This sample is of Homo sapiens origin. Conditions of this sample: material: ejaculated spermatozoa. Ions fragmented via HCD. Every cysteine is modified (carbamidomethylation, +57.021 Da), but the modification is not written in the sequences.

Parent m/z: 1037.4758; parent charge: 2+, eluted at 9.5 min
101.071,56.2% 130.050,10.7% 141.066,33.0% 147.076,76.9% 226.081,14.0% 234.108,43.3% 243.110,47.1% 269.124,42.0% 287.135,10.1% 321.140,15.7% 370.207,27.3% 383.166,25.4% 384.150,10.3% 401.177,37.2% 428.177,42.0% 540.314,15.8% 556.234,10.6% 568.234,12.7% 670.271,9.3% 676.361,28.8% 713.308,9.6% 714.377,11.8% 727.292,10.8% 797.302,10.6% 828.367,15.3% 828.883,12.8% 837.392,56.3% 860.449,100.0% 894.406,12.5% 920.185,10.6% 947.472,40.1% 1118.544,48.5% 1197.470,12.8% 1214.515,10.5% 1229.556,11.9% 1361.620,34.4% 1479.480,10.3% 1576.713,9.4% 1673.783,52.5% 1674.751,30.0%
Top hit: GTQNPSQDQGNSPSGKGISSQ 50%; or GTQNPSQDQGNSPSGKGLSSQ 50%
Observed mass: 2072.937 Da
Peak identities (best match): 147.076 (y1+), 234.108 (y2+), 321.140 (y3+), 676.361 (y7+), 860.449 (y9+), 947.472 (y10+), 1118.544 (y12+), 1361.620 (y14+), 1576.713 (y16+), 1673.783 (y17+), 837.392 (y17++), 894.406 (y18++), 287.135 (b3+), 401.177 (b4+), 713.308 (b7+), 1214.515 (b12+), 130.050 (y1-NH3+), 1229.556 (y13-NH3+), 828.883 (y17-NH3++), 141.066 (b2-H2O+), 269.124 (b3-H2O+), 383.166 (b4-H2O+), 384.150 (b4-NH3+), 568.234 (b6-NH3+), 1197.470 (b12-NH3+), 243.110 (internal QN), 370.207 (internal PSGK), 428.177 (internal PSQD), 540.314 (internal PSGKGI), 556.234 (internal PSQDQ), 101.071 (imm Q)